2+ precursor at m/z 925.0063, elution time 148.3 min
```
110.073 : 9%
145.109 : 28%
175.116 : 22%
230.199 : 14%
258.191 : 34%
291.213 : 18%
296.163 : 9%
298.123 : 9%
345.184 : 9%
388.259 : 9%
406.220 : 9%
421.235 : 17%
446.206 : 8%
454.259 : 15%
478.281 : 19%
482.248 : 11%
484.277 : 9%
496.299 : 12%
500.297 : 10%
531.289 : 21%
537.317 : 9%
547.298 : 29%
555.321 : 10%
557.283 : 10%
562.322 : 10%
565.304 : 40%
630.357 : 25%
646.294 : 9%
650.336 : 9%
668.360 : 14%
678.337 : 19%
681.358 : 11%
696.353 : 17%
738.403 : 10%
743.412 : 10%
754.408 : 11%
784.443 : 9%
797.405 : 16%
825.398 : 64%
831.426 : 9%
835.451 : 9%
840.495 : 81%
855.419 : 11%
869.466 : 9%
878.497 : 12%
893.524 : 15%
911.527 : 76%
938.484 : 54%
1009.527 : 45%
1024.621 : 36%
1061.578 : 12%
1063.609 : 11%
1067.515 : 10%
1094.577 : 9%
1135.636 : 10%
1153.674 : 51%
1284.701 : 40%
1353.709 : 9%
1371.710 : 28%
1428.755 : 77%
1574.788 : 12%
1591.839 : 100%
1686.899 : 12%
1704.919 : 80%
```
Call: (itraq4)-LYGSMELAPLVGLADR
Conf.: firm, 99%
Alternatives: none in contention
PTMs: an iTRAQ 4-plex tag on the N-terminus; Monoisotopic mass: 1847.9937 Da; Precursor error: +2.3 ppm; Share of listed intensity explained: 70%; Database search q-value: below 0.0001; Neutral mass: 1847.998 Da; Residues whose order the peaks leave open: P9-L10, G12-D15
Interpreted peaks:
intact tag	145.109
y1	175.116
a1	230.199
b1	258.191
b3	478.281
y5	531.289
a4	537.317
b4-H2O	547.298
b4	565.304
y6	630.357
a5	668.360
b5-H2O	678.337
b5	696.353
a6	797.405
b6	825.398
y8	840.495
y9-H2O	893.524
y9	911.527
b7	938.484
b8	1009.527
y10	1024.621
y11-H2O	1135.636
y11	1153.674
y12	1284.701
y13-H2O	1353.709
y13	1371.710
y14	1428.755
y15-NH3	1574.788
y15	1591.839

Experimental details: Derived from Acidithiobacillus ferrooxidans ATCC 53993. Recorded for this sample: strain: ATCC 53993; material: cells; itraq mix: control (114), adapted to 100 mM CdSO4 (115), 60 min shock in 75 mM CdSO4 (116). Protease: trypsin. Instrument: TripleTOF 5600.